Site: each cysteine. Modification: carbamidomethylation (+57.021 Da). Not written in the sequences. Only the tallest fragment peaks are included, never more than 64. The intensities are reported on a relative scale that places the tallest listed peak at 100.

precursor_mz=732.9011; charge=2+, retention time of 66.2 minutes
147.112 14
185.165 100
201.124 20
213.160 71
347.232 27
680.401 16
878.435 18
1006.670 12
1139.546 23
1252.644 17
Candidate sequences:
1) VIISEQDGYLSIK, strong, 90%
Calculated monoisotopic mass: 1463.7872 Da
Error: +0.3 ppm
Intensity explained: 90%
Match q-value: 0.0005
Precursor neutral mass: 1463.788 Da
Stretches of unproven order: V1-I2, S4-D7, G8-L10, S11-I12
Peak assignments:
| m/z | ion |
|---|---|
| 147.112 | y(1) |
| 347.232 | y(3) |
| 680.401 | y(6) |
| 1139.546 | y(10) |
| 1252.644 | y(11) |
| 213.160 | b(2) |
| 185.165 | a(2) |
| 201.124 | internal IS |

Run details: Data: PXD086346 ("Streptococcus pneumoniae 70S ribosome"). The sample derives from Streptococcus pneumoniae TIGR4. Sample details: strain: TIGR4; material: purified 70S ribosome; genotype: wild type; extract: in-gel trypsin digest, three gel slices. The protein sample was treated with trypsin for digestion. The mass spectrometer used for acquisition was Q Exactive HF.